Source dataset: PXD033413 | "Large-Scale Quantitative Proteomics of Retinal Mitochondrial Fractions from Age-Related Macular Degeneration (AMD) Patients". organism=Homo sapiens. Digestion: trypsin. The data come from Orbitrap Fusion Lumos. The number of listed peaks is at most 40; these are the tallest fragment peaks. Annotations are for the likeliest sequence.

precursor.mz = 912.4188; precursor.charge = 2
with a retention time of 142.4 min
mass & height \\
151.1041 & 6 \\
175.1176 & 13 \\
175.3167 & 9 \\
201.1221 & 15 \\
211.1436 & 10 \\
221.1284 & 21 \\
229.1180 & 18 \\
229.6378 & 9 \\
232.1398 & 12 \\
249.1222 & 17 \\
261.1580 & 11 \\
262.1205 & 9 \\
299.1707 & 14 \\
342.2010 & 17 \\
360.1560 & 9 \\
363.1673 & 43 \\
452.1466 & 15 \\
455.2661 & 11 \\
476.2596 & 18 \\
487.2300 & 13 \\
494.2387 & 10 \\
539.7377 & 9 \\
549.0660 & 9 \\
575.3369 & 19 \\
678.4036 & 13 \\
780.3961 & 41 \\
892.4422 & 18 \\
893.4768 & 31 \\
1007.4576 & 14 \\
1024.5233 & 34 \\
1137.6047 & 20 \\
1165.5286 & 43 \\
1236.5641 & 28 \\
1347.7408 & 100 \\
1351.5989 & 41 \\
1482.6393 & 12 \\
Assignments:
mz,ion
175.12,y1 +R
232.14,y2 +G
476.26,y4 +LM
575.34,y5 +V
892.44,y8 +AMD
1007.46,y9 +D
1165.53,y11 +GT
1236.56,y12 +A
1351.60,y13 +D
1482.64,y14 +M
229.12,b2 +LD
342.20,b3 +L
201.12,a2
360.16,int DLM
Top candidate: LDLMDAGTDAMDVLMGR
Probability: 99%
Chemical formula: C74H126N20O27S3
Explained intensity: 38%
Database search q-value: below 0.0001
Protein: Dynamin-1-like protein (DNM1L, O00429)
Residues: 217-233
Species: Homo sapiens
Precursor neutral mass: 1822.823 Da
Apparently also in the isolation window: TFNLPLLMLGGGGYTIR (2+, m/z 912.00): b2 249.12, b3 363.17, y8 780.40, y9 893.48, y10 1024.52, y11 1137.60, y13 1347.74